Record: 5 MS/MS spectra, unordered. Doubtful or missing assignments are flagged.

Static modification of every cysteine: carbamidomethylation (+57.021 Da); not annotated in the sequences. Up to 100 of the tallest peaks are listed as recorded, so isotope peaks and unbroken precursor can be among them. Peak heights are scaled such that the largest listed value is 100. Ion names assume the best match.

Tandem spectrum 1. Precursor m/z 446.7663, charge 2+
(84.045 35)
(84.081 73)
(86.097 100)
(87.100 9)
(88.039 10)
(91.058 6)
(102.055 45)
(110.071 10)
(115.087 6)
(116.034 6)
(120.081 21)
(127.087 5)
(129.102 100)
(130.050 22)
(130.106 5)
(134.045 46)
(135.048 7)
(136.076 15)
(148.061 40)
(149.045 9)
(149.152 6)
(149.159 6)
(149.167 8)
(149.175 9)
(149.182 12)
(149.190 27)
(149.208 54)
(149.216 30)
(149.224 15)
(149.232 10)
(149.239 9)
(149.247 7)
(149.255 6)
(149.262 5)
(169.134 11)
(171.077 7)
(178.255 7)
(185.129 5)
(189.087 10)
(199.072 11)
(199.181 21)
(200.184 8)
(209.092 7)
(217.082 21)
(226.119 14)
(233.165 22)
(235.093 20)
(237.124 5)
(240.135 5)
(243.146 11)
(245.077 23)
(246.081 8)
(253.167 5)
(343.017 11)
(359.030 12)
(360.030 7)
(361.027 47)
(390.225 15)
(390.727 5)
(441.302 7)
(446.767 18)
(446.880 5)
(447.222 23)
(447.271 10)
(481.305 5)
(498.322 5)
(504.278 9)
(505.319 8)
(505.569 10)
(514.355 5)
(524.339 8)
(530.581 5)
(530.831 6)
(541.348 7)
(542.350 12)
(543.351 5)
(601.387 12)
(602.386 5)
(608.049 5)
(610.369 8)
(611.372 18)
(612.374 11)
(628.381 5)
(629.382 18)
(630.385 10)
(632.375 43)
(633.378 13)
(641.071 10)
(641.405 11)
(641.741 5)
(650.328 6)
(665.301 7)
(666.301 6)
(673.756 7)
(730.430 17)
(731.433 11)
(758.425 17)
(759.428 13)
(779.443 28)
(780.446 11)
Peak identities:
- 84.045: imm E-H2O
- 84.081: imm K-NH3
- 86.097: imm L/I
- 87.100: imm L/I isotope
- 102.055: imm E
- 120.081: imm F
- 130.050: y1-H2O+
- 148.061: y1+
- 217.082: y2-H2O+
- 233.165: a2+
- 235.093: y2+
- 390.225: y6++
- 390.727: y6++ isotope
- 446.767: p++
- 447.271: p++ isotope
- 504.278: y4+
- 632.375: y5+
- 633.378: y5+ isotope
- 779.443: y6+
- 780.446: y6+ isotope
Best hit: LFKRISE 90%

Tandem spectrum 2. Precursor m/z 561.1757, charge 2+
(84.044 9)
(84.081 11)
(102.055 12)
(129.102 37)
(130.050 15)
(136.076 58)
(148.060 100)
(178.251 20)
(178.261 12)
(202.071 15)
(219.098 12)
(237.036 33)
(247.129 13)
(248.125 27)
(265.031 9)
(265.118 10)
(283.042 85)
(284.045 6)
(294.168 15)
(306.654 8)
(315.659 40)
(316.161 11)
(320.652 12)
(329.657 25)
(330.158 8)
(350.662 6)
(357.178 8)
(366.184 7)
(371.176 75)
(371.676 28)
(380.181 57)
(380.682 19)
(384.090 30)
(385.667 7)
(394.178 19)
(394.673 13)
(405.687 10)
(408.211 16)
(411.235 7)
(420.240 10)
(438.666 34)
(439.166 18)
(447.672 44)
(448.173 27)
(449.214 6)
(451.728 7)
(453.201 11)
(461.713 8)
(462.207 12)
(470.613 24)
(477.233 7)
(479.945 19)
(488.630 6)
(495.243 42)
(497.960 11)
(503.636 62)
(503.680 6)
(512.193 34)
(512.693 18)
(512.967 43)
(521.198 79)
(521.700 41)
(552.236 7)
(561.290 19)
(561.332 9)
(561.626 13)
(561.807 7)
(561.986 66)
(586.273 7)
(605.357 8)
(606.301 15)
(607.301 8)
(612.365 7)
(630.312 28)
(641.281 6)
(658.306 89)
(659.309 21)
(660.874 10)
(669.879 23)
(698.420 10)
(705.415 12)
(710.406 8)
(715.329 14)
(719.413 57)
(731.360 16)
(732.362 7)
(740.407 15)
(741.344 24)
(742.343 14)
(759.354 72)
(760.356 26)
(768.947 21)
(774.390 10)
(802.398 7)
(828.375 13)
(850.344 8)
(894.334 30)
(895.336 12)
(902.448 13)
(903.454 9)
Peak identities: nothing assigned
Best hit: no confident match

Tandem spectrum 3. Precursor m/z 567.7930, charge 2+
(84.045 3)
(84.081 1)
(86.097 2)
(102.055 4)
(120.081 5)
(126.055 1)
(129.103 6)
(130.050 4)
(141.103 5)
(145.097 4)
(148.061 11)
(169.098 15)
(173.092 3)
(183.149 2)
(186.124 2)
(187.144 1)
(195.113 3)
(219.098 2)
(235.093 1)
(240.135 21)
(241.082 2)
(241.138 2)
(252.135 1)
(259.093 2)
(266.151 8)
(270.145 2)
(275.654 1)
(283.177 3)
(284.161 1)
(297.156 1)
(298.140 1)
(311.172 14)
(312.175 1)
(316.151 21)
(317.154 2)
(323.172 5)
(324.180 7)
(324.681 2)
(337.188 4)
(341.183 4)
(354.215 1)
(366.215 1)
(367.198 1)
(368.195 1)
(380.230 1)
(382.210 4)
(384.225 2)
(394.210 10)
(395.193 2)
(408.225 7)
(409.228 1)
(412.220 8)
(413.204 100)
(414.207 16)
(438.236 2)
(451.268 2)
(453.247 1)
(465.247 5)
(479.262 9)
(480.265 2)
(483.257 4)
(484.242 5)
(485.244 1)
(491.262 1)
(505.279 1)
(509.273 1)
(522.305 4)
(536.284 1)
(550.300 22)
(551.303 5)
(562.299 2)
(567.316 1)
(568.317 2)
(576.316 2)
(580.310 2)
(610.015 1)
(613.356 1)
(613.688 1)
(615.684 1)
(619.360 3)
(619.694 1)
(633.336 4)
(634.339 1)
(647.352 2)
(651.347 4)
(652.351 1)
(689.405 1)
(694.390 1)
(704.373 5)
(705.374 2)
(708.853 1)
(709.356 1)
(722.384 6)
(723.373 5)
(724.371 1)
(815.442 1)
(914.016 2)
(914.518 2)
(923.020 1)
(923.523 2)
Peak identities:
- 84.045: imm E-H2O
- 102.055: imm E
- 130.050: y1-H2O+
- 141.103: AP-CO internal
- 145.097: a2+
- 148.061: y1+
- 169.098: AP internal
- 173.092: b2+
- 195.113: PP internal
- 219.098: y2+
- 240.135: APA internal
- 241.138: APA internal isotope
- 252.135: b3-H2O+
- 266.151: APP internal
- 270.145: b3+
- 298.140: y3-H2O+
- 311.172: APAA internal
- 312.175: APAA internal isotope
- 316.151: y3+
- 317.154: y3+ isotope
- 323.172: b4-H2O+
- 337.188: PAAP internal
- 341.183: b4+
- 384.225: a5+
- 394.210: b5-H2O+
- 395.193: y4-H2O+
- 408.225: PAAPA internal
- 409.228: PAAPA internal isotope
- 412.220: b5+
- 413.204: y4+
- 414.207: y4+ isotope
- 479.262: PAAPAA internal
- 480.265: PAAPAA internal isotope
- 484.242: y5+
- 485.244: y5+ isotope
- 491.262: b6-H2O+
- 505.279: PAAAPP internal
- 509.273: b6+
- 562.299: b7-H2O+
- 580.310: b7+
- 633.336: b8-H2O+
- 634.339: b8-H2O+ isotope
- 651.347: b8+
- 652.351: b8+ isotope
- 694.390: a9+
- 704.373: b9-H2O+
- 705.374: b9-H2O+ isotope
- 722.384: b9+
- 723.373: y8+
- 724.371: y8+ isotope
Best hit: TAPAAPAAAPPAE 99%

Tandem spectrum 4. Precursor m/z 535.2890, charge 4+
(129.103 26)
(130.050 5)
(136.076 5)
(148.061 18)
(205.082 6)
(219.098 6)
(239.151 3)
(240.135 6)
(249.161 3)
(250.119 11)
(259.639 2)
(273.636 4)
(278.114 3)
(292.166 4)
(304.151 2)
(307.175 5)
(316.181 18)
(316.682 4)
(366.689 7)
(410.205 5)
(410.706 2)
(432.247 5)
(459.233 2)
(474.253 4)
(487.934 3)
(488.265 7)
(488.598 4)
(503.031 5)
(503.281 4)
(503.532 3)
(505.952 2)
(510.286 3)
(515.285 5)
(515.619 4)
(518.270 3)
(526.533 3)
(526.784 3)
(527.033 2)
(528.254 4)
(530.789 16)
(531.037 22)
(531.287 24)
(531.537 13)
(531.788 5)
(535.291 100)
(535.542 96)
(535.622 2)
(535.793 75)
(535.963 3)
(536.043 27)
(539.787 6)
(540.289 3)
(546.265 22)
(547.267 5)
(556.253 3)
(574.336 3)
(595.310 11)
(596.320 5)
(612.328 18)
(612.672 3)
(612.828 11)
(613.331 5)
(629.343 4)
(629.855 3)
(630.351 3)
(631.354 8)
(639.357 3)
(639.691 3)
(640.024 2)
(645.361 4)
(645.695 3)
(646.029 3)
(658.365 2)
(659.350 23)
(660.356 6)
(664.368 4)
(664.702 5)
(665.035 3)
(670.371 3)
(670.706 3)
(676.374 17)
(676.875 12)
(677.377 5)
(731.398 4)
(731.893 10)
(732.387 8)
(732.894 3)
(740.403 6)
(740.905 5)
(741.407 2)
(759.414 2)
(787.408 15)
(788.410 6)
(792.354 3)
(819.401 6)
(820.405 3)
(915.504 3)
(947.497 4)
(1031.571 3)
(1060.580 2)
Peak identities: nothing assigned
Best hit: none found

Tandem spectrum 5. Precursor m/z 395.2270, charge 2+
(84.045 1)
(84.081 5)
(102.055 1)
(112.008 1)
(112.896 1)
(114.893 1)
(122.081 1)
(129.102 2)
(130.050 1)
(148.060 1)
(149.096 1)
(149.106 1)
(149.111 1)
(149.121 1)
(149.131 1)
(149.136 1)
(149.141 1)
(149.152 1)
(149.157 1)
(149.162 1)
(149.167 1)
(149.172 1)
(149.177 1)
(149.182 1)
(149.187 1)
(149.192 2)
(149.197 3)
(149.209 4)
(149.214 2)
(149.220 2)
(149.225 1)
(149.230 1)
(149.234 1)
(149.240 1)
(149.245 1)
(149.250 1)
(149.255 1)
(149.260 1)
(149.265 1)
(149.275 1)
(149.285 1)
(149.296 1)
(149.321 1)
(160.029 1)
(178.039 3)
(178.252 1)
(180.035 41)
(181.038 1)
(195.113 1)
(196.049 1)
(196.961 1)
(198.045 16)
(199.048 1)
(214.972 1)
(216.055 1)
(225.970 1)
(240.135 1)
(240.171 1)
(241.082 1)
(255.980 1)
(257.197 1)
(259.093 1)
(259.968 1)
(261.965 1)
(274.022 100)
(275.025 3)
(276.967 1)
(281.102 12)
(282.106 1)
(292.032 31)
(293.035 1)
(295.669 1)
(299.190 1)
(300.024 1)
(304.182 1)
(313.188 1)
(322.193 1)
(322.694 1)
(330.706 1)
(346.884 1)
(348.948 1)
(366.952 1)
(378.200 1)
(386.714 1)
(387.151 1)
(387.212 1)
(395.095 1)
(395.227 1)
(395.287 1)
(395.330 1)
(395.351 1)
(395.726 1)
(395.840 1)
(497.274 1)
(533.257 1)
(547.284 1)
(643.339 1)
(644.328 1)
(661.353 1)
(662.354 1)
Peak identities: nothing assigned
Best hit: none found

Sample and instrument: In terms of species, the sample is from Homo sapiens. The proteins underwent Glu-C digestion. Precursors were fragmented using HCD; instrument: Orbitrap Fusion Lumos.